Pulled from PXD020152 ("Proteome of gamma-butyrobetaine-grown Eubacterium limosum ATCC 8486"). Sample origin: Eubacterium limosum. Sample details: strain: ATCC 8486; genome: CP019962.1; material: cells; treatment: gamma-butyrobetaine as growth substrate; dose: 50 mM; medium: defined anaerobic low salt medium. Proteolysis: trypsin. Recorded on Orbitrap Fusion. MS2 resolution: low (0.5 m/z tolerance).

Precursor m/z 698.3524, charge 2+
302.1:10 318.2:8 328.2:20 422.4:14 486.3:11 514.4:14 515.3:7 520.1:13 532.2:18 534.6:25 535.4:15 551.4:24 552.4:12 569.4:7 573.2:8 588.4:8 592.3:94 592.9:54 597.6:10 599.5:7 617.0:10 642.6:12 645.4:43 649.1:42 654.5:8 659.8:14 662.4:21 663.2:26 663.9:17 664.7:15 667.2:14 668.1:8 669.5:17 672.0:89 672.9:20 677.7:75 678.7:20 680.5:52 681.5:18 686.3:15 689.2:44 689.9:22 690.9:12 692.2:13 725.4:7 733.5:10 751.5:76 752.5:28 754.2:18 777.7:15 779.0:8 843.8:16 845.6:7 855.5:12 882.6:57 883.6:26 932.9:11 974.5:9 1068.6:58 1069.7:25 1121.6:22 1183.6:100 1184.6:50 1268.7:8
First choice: VIDWMAEEFKK (99%)
PTMs: none
Calculated mass: 1394.6904 Da
Mass error: -0.1 ppm
Explained intensity: 55%
Protein's organism: Eubacterium limosum
Precursor neutral mass: 1394.690 Da
Annotation: b3 = 328.2, y3 = 422.4, a4 = 486.3, b4 = 514.4, y4 = 551.4, y4 M+1 = 552.4, y9^2 = 592.3, b5 = 645.4, y10^2 = 649.1, y5-H2O = 662.4, y5 = 680.5, y5 M+1 = 681.5, p-H2O^2 = 689.2, y6 = 751.5, y6 M+1 = 752.5, b7 = 845.6, y7 = 882.6, y7 M+1 = 883.6, b8 = 974.5, y8 = 1068.6, y8 M+1 = 1069.7, b9 = 1121.6, y9 = 1183.6, y9 M+1 = 1184.6